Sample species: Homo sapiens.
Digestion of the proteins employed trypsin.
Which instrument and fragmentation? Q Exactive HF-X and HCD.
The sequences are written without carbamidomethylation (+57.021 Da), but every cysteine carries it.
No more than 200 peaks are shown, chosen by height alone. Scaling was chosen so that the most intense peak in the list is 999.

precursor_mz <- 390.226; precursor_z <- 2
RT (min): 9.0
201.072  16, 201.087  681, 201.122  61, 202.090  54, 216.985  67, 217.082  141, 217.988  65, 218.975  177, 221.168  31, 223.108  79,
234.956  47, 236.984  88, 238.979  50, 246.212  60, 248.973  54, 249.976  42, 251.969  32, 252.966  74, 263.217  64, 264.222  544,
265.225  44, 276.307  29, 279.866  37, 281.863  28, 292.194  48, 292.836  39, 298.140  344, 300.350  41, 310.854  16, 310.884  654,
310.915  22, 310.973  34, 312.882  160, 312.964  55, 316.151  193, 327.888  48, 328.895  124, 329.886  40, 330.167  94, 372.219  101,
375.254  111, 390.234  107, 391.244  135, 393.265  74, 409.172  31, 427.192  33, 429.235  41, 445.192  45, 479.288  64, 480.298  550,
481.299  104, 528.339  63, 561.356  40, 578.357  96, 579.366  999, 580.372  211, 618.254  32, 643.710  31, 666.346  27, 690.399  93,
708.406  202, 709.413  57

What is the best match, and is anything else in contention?
1) AEVSELK(+4) [0.99]

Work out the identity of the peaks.
201.09: b2+, 202.09: b2+ M+1, 217.08: internal SE, 246.21: y2-H2O+, 264.22: y2+, 265.23: y2+ M+1, 298.14: internal EVS-H2O, 316.15: internal EVS, 330.17: internal SEL, 375.25: y3-H2O+, 393.27: y3+, 429.24: internal VSEL, 445.19: internal EVSE, 480.30: y4+, 481.30: y4+ M+1, 561.36: y5-H2O+, 579.37: y5+, 580.37: y5+ M+1, 690.40: y6-H2O+, 708.41: y6+, 709.41: y6+ M+1

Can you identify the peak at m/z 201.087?
m/z 201.087 is due to b2+, that is, the first 2 residues (AE), charge 1+.